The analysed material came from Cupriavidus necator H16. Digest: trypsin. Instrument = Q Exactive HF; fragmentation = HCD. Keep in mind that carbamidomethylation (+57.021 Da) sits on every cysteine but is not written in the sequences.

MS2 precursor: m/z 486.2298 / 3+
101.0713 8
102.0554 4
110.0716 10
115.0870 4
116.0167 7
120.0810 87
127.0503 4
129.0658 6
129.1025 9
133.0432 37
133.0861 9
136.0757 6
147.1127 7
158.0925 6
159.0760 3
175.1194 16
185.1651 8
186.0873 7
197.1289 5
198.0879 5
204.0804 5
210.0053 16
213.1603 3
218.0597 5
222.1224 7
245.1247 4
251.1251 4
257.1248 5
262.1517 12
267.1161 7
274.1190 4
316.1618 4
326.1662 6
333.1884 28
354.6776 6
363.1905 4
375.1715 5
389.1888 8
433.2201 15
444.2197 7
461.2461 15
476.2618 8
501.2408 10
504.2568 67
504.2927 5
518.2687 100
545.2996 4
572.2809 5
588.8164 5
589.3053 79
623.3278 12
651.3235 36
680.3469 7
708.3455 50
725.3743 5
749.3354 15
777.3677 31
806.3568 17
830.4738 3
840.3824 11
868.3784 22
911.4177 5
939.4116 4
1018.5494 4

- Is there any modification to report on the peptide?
  No, none.

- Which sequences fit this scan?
  RFEAFGCAGQASR
Reliability: 0.99

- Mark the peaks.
  101.0713 -> Q immonium, 102.0554 -> E immonium, 120.0810 -> F immonium, 129.0658 -> int. AG, 133.0432 -> C(cam) immonium, 158.0925 -> y1-NH3, 159.0760 -> int. AS, 175.1194 -> y1, 186.0873 -> int. GQ, 218.0597 -> int. GC, 222.1224 -> y4-H2O++, 245.1247 -> y2-NH3, 251.1251 -> y5-NH3++, 257.1248 -> int. AGQ, 262.1517 -> y2, 316.1618 -> y3-NH3, 326.1662 -> b5++, 333.1884 -> y3, 354.6776 -> b6++, 375.1715 -> y7++, 433.2201 -> b3, 444.2197 -> y4-NH3, 461.2461 -> y4, 476.2618 -> a4, 501.2408 -> y5-NH3, 504.2568 -> b4, 518.2687 -> y5, 572.2809 -> y6-NH3, 589.3053 -> y6, 623.3278 -> a5, 651.3235 -> b5, 680.3469 -> a6, 708.3455 -> b6, 749.3354 -> y7, 806.3568 -> y8, 840.3824 -> a7, 868.3784 -> b7, 911.4177 -> a8, 939.4116 -> b8